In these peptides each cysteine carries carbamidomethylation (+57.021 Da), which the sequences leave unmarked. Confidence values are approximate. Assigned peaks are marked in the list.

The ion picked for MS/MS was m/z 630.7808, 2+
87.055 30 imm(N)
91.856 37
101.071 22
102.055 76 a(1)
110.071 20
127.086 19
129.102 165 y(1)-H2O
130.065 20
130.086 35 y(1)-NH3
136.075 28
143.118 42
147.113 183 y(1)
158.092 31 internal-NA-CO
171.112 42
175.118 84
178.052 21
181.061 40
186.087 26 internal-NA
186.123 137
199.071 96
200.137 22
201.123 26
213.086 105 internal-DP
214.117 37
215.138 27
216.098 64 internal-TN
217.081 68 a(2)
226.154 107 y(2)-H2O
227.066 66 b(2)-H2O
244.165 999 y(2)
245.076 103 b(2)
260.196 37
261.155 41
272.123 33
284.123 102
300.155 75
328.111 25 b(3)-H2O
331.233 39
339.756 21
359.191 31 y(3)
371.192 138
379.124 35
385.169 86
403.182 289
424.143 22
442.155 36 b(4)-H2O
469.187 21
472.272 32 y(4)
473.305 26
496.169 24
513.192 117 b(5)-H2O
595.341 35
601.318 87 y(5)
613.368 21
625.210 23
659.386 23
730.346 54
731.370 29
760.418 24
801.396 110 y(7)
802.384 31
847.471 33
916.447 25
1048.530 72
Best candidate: EDTNAEEIDPK
Estimated probability: 0.99
Mods: none; Formula: C51H81N13O24; Precursor mass error: -3.7 ppm; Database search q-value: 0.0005; Protein: Protein transport protein BOS1 (BOS1, P25385); Residues: 60-70; Observed mass: 1259.547 Da; Residues whose order the peaks leave open: E1-D2, T3-N4, A5-E6

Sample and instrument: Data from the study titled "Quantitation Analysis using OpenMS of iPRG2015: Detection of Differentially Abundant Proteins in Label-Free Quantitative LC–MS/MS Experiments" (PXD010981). The sample is from Saccharomyces cerevisiae. Cleavage enzyme: trypsin. The instrument was Q Exactive, and the fragmentation method was HCD.